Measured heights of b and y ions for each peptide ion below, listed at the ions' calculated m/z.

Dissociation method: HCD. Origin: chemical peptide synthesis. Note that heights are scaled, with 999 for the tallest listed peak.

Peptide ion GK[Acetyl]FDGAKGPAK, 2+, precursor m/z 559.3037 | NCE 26
- 147.11=210 = y1
- 228.13=789 = b2
- 315.20=30 = y3
- 372.22=170 = y4
- 375.20=100 = b3
- 445.74=180 = y9++
- 500.32=40 = y5
- 530.79=180 = y10++
- 571.36=30 = y6
- 618.29=40 = b6
- 628.38=250 = y7
- 743.40=380 = y8
- 803.40=20 = b8
- 890.47=999 = y9
- 971.49=160 = b10

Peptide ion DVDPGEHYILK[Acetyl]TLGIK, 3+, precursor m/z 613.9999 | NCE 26
- 215.10=160 = b2
- 317.22=20 = y3
- 330.13=70 = b3
- 531.35=20 = y5
- 701.46=30 = y6
- 707.41=70 = y12++
- 755.94=999 = y13++
- 813.45=529 = y14++
- 814.54=40 = y7
- 927.62=20 = y8
- 1090.69=20 = y9
- 1227.75=10 = y10

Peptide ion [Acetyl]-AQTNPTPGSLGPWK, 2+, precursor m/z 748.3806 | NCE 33
- 147.11=210 = y1
- 242.11=719 = b2
- 333.19=30 = y2
- 343.16=160 = b3
- 421.23=90 = y8++
- 430.24=180 = y3
- 487.27=350 = y4
- 600.35=130 = y5
- 687.38=80 = y6
- 744.40=60 = y7
- 841.46=969 = y8
- 942.50=100 = y9
- 1039.56=999 = y10
- 1153.60=90 = y11
- 1254.65=80 = y12

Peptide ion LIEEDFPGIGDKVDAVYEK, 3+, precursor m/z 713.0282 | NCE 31
- 147.11=160 = y1
- 227.18=430 = b2
- 276.16=130 = y2
- 356.22=50 = b3
- 439.22=270 = y3
- 476.26=20 = y8++
- 538.29=50 = y4
- 562.29=40 = y10++
- 600.29=10 = b5
- 609.32=140 = y5
- 618.83=40 = y11++
- 647.34=70 = y12++
- 695.86=999 = y13++
- 724.35=80 = y6
- 769.40=290 = y14++
- 823.42=60 = y7
- 826.91=120 = y15++
- 891.43=150 = y16++
- 951.51=60 = y8
- 955.95=390 = y17++
- 1012.50=50 = y18++
- 1066.54=30 = y9
- 1123.56=180 = y10
- 1236.65=20 = y11
- 1293.67=70 = y12
- 1390.72=220 = y13

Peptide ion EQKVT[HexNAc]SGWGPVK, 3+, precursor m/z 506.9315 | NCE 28
- 147.11=579 = y1
- 246.18=40 = y2
- 258.11=529 = b2
- 343.23=400 = y3
- 386.20=180 = b3
- 400.26=839 = y4
- 485.27=609 = b4
- 586.33=370 = y5
- 631.34=110 = y10++
- 643.36=539 = y6
- 730.39=999 = y7

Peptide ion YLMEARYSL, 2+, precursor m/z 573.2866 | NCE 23
- 132.10=20 = y1
- 219.13=30 = y2
- 277.15=450 = b2
- 408.20=40 = b3
- 435.21=120 = y7++
- 464.22=10 = b7++
- 491.75=30 = y8++
- 507.74=40 = b8++
- 537.24=30 = b4
- 538.30=30 = y4
- 609.34=150 = y5
- 738.38=270 = y6
- 764.38=20 = b6
- 869.42=999 = y7
- 927.44=30 = b7
- 982.50=90 = y8
- 1014.47=40 = b8

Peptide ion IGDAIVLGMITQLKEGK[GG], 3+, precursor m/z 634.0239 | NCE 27
- 171.11=280 = b2
- 261.16=280 = y1
- 286.14=370 = b3
- 318.18=210 = y2
- 357.18=689 = b4
- 447.22=130 = y3
- 459.26=160 = y7++
- 470.26=380 = b5
- 515.80=80 = y8++
- 569.33=430 = b6
- 575.31=579 = y4
- 581.32=150 = y9++
- 609.83=440 = y10++
- 666.37=549 = y11++
- 682.41=140 = b7
- 688.40=549 = y5
- 715.91=699 = y12++
- 739.43=200 = b8
- 772.45=350 = y13++
- 807.97=120 = y14++
- 816.46=410 = y6
- 865.48=330 = y15++
- 870.48=360 = b9
- 893.99=819 = y16++
- 917.51=999 = y7
- 983.56=80 = b10
- 1030.59=310 = y8
- 1218.65=350 = y10
- 1331.74=170 = y11

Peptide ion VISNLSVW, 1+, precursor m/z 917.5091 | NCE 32
- 205.10=403 = y1
- 213.16=581 = b2
- 300.19=283 = b3
- 304.17=298 = y2
- 414.23=999 = b4
- 527.32=835 = b5
- 614.35=194 = b6
- 713.42=134 = b7

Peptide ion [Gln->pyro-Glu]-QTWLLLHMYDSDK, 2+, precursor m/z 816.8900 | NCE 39
- 147.11=390 = y1
- 213.09=20 = b2
- 262.14=240 = y2
- 349.17=440 = y3
- 399.17=999 = b3
- 448.18=160 = y7++
- 464.20=300 = y4
- 504.73=20 = y8++
- 512.25=729 = b4
- 625.33=230 = b5
- 627.26=470 = y5
- 738.42=20 = b6
- 758.30=509 = y6
- 875.48=80 = b7
- 895.36=390 = y7
- 1008.45=220 = y8
- 1121.53=130 = y9
- 1234.61=50 = y10

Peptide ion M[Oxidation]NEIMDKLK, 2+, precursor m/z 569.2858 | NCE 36
- 147.11=779 = y1
- 260.20=460 = y2
- 262.09=779 = b2
- 388.29=400 = y3
- 391.13=889 = b3
- 503.32=340 = y4
- 504.21=160 = b4
- 634.36=999 = y5
- 747.44=779 = y6
- 876.49=539 = y7
- 990.53=270 = y8

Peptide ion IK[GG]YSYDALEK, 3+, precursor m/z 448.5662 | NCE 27
- 147.11=210 = y1
- 230.64=50 = y4++
- 276.16=300 = y2
- 288.16=30 = y5++
- 356.23=150 = b2
- 389.24=420 = y3
- 460.28=559 = y4
- 519.29=110 = b3
- 575.30=999 = y5
- 606.32=340 = b4
- 615.80=60 = y9++
- 738.37=290 = y6
- 769.39=120 = b5
- 825.40=200 = y7
- 884.41=90 = b6
- 988.46=70 = y8

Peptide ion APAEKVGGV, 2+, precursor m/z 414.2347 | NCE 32
- 118.09=50 = y1
- 169.10=250 = b2
- 175.11=50 = y2
- 232.13=30 = y3
- 240.13=90 = b3
- 330.19=20 = y7++
- 331.20=30 = y4
- 378.72=999 = y8++
- 459.29=150 = y5
- 588.34=270 = y6
- 659.37=669 = y7
- 756.43=80 = y8